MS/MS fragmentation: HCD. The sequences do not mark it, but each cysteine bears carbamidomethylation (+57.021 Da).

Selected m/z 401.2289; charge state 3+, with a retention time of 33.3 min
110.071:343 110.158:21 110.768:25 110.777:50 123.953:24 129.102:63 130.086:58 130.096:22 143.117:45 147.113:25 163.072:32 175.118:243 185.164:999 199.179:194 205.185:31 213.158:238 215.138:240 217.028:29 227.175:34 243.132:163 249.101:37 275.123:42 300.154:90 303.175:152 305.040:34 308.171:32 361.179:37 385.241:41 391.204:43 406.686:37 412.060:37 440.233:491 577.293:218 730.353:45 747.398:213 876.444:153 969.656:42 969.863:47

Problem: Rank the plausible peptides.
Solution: VLLEGLHHQR
Assignment confidence: 0.99

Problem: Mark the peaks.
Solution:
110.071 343 imm H
110.158 21 ?
110.768 25 ?
110.777 50 ?
123.953 24 ?
129.102 63 ?
130.086 58 ?
130.096 22 ?
143.117 45 ?
147.113 25 ?
163.072 32 ?
175.118 243 y_1
185.164 999 a_2
199.179 194 internal-LL-CO
205.185 31 ?
213.158 238 b_2
215.138 240 internal-LE-CO
217.028 29 ?
227.175 34 internal-LL
243.132 163 internal-LE
249.101 37 ?
275.123 42 internal-HH
300.154 90 internal-LEG
303.175 152 y_2
305.040 34 ?
308.171 32 internal-GLH
361.179 37 ?
385.241 41 ?
391.204 43 ?
406.686 37 ?
412.060 37 ?
440.233 491 y_3
577.293 218 y_4
730.353 45 ?
747.398 213 y_6
876.444 153 y_7
969.656 42 ?
969.863 47 ?

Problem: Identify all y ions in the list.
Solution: y1, y2, y3, y4, y6 and y7.

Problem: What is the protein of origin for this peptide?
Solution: Integrin alpha-4 (ITGA4, P13612), residues 962 to 971.

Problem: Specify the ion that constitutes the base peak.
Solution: m/z 185.164 corresponds to a_2, i.e. the first 2 residues (VL), charge 1+, minus CO.